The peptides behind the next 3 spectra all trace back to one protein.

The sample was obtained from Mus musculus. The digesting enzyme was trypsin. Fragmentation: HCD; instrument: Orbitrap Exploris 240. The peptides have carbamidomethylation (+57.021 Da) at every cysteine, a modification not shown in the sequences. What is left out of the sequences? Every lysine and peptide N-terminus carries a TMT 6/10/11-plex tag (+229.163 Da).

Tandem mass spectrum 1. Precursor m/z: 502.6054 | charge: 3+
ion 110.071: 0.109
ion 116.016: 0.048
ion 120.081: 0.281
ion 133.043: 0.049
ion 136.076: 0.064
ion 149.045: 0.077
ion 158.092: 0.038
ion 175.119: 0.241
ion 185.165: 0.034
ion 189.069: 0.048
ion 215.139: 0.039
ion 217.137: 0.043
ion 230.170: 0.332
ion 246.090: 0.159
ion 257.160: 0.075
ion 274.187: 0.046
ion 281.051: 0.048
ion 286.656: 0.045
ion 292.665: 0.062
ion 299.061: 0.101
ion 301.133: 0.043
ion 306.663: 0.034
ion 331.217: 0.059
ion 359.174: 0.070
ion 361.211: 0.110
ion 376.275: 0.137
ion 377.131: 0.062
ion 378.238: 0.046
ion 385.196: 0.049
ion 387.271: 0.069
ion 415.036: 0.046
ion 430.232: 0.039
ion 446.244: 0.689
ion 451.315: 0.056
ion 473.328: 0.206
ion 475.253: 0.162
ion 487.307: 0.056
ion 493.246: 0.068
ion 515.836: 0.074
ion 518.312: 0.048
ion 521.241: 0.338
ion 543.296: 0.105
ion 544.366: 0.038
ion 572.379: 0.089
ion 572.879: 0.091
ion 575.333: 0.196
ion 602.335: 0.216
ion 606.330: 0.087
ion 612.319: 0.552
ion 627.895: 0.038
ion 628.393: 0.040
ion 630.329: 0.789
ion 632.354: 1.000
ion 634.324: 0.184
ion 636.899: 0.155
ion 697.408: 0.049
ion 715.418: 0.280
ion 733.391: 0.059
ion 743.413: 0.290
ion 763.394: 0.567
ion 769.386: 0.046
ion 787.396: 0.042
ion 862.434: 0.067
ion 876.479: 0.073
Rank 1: TDPSIMGGMIVR (prob. 99%)
Annotated peaks:
ion 110.071: 0.109 <?>
ion 116.016: 0.048 <?>
ion 120.081: 0.281 <?>
ion 133.043: 0.049 <?>
ion 136.076: 0.064 <?>
ion 149.045: 0.077 <?>
ion 158.092: 0.038 <y1-NH3>
ion 175.119: 0.241 <y1>
ion 185.165: 0.034 <?>
ion 189.069: 0.048 <internal MG>
ion 215.139: 0.039 <?>
ion 217.137: 0.043 <?>
ion 230.170: 0.332 <intact tag>
ion 246.090: 0.159 <internal MGG>
ion 257.160: 0.075 <y2-NH3>
ion 274.187: 0.046 <y2>
ion 281.051: 0.048 <?>
ion 286.656: 0.045 <?>
ion 292.665: 0.062 <?>
ion 299.061: 0.101 <?>
ion 301.133: 0.043 <?>
ion 306.663: 0.034 <?>
ion 331.217: 0.059 <b1>
ion 359.174: 0.070 <internal IMGG>
ion 361.211: 0.110 <?>
ion 376.275: 0.137 <?>
ion 377.131: 0.062 <internal MGGM>
ion 378.238: 0.046 <?>
ion 385.196: 0.049 <?>
ion 387.271: 0.069 <y3>
ion 415.036: 0.046 <?>
ion 430.232: 0.039 <y8-NH3^2>
ion 446.244: 0.689 <b2>
ion 451.315: 0.056 <?>
ion 473.328: 0.206 <?>
ion 475.253: 0.162 <?>
ion 487.307: 0.056 <?>
ion 493.246: 0.068 <?>
ion 515.836: 0.074 <?>
ion 518.312: 0.048 <y4>
ion 521.241: 0.338 <?>
ion 543.296: 0.105 <b3>
ion 544.366: 0.038 <?>
ion 572.379: 0.089 <?>
ion 572.879: 0.091 <?>
ion 575.333: 0.196 <y5>
ion 602.335: 0.216 <a4>
ion 606.330: 0.087 <?>
ion 612.319: 0.552 <b4-H2O>
ion 627.895: 0.038 <?>
ion 628.393: 0.040 <?>
ion 630.329: 0.789 <b4>
ion 632.354: 1.000 <y6>
ion 634.324: 0.184 <?>
ion 636.899: 0.155 <?>
ion 697.408: 0.049 <?>
ion 715.418: 0.280 <a5>
ion 733.391: 0.059 <?>
ion 743.413: 0.290 <b5>
ion 763.394: 0.567 <y7>
ion 769.386: 0.046 <?>
ion 787.396: 0.042 <?>
ion 862.434: 0.067 <?>
ion 876.479: 0.073 <y8>

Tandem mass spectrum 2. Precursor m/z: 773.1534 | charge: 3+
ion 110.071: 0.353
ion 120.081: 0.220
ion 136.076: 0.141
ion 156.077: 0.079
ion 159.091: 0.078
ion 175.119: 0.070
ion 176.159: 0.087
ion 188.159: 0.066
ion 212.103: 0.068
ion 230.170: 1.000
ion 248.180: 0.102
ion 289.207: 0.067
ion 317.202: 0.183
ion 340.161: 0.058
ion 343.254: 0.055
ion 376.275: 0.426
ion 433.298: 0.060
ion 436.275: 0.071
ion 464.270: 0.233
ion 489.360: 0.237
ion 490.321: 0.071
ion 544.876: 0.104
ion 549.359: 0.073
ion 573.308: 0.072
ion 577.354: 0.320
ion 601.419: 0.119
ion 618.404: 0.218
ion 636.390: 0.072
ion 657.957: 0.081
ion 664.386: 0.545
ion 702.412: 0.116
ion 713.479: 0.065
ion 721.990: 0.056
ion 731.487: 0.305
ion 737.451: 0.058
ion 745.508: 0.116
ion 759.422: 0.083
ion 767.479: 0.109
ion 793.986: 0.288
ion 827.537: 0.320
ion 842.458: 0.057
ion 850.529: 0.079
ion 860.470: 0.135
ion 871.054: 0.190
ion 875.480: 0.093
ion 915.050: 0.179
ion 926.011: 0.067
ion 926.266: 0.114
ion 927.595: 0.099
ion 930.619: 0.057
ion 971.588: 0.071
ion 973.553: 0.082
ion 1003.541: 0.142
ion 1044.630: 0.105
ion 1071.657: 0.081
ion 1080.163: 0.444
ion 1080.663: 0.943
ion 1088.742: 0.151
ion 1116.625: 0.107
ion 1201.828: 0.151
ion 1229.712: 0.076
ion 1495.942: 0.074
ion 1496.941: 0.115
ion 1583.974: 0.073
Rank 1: SFLSPNQILKLEIK (prob. 99%)
Annotated peaks:
ion 110.071: 0.353 <?>
ion 120.081: 0.220 <immonium F>
ion 136.076: 0.141 <?>
ion 156.077: 0.079 <?>
ion 159.091: 0.078 <?>
ion 175.119: 0.070 <?>
ion 176.159: 0.087 <?>
ion 188.159: 0.066 <?>
ion 212.103: 0.068 <internal PN>
ion 230.170: 1.000 <intact tag>
ion 248.180: 0.102 <?>
ion 289.207: 0.067 <a1>
ion 317.202: 0.183 <b1>
ion 340.161: 0.058 <internal PNQ>
ion 343.254: 0.055 <?>
ion 376.275: 0.426 <y1>
ion 433.298: 0.060 <?>
ion 436.275: 0.071 <a2>
ion 464.270: 0.233 <b2>
ion 489.360: 0.237 <y2>
ion 490.321: 0.071 <?>
ion 544.876: 0.104 <y5^2>
ion 549.359: 0.073 <a3>
ion 573.308: 0.072 <?>
ion 577.354: 0.320 <b3>
ion 601.419: 0.119 <y6^2>
ion 618.404: 0.218 <y3>
ion 636.390: 0.072 <a4>
ion 657.957: 0.081 <y7^2>
ion 664.386: 0.545 <b4>
ion 702.412: 0.116 <?>
ion 713.479: 0.065 <y4-H2O>
ion 721.990: 0.056 <y8^2>
ion 731.487: 0.305 <y4>
ion 737.451: 0.058 <?>
ion 745.508: 0.116 <?>
ion 759.422: 0.083 <?>
ion 767.479: 0.109 <precursor-NH3^3>
ion 793.986: 0.288 <b10^2>
ion 827.537: 0.320 <y10^2>
ion 842.458: 0.057 <?>
ion 850.529: 0.079 <b11^2>
ion 860.470: 0.135 <?>
ion 871.054: 0.190 <y11^2>
ion 875.480: 0.093 <b6>
ion 915.050: 0.179 <b12^2>
ion 926.011: 0.067 <?>
ion 926.266: 0.114 <?>
ion 927.595: 0.099 <y12^2>
ion 930.619: 0.057 <?>
ion 971.588: 0.071 <b13^2>
ion 973.553: 0.082 <?>
ion 1003.541: 0.142 <b7>
ion 1044.630: 0.105 <?>
ion 1071.657: 0.081 <?>
ion 1080.163: 0.444 <?>
ion 1080.663: 0.943 <?>
ion 1088.742: 0.151 <y5>
ion 1116.625: 0.107 <b8>
ion 1201.828: 0.151 <y6>
ion 1229.712: 0.076 <b9>
ion 1495.942: 0.074 <?>
ion 1496.941: 0.115 <?>
ion 1583.974: 0.073 <?>

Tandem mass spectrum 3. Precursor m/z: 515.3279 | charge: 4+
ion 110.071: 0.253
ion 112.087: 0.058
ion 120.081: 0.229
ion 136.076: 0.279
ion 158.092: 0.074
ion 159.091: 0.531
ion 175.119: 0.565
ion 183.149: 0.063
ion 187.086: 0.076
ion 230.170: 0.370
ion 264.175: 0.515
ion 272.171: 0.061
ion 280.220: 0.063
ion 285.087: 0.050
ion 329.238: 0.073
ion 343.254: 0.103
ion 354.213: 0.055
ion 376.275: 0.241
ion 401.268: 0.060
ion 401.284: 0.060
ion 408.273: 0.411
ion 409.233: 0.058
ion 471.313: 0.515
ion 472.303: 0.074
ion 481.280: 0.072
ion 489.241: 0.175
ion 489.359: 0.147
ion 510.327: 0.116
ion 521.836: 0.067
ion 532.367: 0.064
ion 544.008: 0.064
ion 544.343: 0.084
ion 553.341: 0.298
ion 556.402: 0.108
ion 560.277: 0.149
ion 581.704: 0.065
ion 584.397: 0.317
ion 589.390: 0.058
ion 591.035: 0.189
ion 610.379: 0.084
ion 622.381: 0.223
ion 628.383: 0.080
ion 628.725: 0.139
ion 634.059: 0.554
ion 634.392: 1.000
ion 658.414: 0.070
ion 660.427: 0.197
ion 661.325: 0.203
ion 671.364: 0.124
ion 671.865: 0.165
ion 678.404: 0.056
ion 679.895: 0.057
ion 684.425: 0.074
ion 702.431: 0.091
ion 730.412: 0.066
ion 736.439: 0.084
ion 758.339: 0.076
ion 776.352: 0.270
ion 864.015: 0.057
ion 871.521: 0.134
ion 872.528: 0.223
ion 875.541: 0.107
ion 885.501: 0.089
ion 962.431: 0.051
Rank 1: KLDQVEKELLR (prob. 99%)
Annotated peaks:
ion 110.071: 0.253 <?>
ion 112.087: 0.058 <immonium R-NH3>
ion 120.081: 0.229 <?>
ion 136.076: 0.279 <?>
ion 158.092: 0.074 <y1-NH3>
ion 159.091: 0.531 <?>
ion 175.119: 0.565 <y1>
ion 183.149: 0.063 <?>
ion 187.086: 0.076 <?>
ion 230.170: 0.370 <intact tag>
ion 264.175: 0.515 <?>
ion 272.171: 0.061 <?>
ion 280.220: 0.063 <?>
ion 285.087: 0.050 <?>
ion 329.238: 0.073 <?>
ion 343.254: 0.103 <?>
ion 354.213: 0.055 <?>
ion 376.275: 0.241 <?>
ion 401.268: 0.060 <?>
ion 401.284: 0.060 <y3>
ion 408.273: 0.411 <b3^2>
ion 409.233: 0.058 <?>
ion 471.313: 0.515 <?>
ion 472.303: 0.074 <b4^2>
ion 481.280: 0.072 <?>
ion 489.241: 0.175 <?>
ion 489.359: 0.147 <?>
ion 510.327: 0.116 <b7^3>
ion 521.836: 0.067 <b5^2>
ion 532.367: 0.064 <?>
ion 544.008: 0.064 <?>
ion 544.343: 0.084 <?>
ion 553.341: 0.298 <b8^3>
ion 556.402: 0.108 <?>
ion 560.277: 0.149 <?>
ion 581.704: 0.065 <?>
ion 584.397: 0.317 <?>
ion 589.390: 0.058 <?>
ion 591.035: 0.189 <b9^3>
ion 610.379: 0.084 <?>
ion 622.381: 0.223 <y8^2>
ion 628.383: 0.080 <?>
ion 628.725: 0.139 <b10^3>
ion 634.059: 0.554 <?>
ion 634.392: 1.000 <?>
ion 658.414: 0.070 <?>
ion 660.427: 0.197 <?>
ion 661.325: 0.203 <?>
ion 671.364: 0.124 <?>
ion 671.865: 0.165 <?>
ion 678.404: 0.056 <?>
ion 679.895: 0.057 <y9^2>
ion 684.425: 0.074 <?>
ion 702.431: 0.091 <?>
ion 730.412: 0.066 <?>
ion 736.439: 0.084 <y10^2>
ion 758.339: 0.076 <?>
ion 776.352: 0.270 <?>
ion 864.015: 0.057 <?>
ion 871.521: 0.134 <?>
ion 872.528: 0.223 <?>
ion 875.541: 0.107 <?>
ion 885.501: 0.089 <?>
ion 962.431: 0.051 <?>
Probable second peptide in the scan: LQIWDTAGQER, charge 3, m/z 515.95; its peaks: 471.313 b2, 489.241 y4, 560.277 y5, 584.397 b3, 661.325 y6, 776.352 y7, 885.501 b5, 962.431 y8

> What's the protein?
ATP synthase peripheral stalk subunit OSCP, mitochondrial (Atp5po, Q9DB20).

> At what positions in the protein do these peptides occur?
KLDQVEKELLR (54-64), SFLSPNQILKLEIK (163-176), TDPSIMGGMIVR (177-188).

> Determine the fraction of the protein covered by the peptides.
37 of 213 amino acid residues (17%).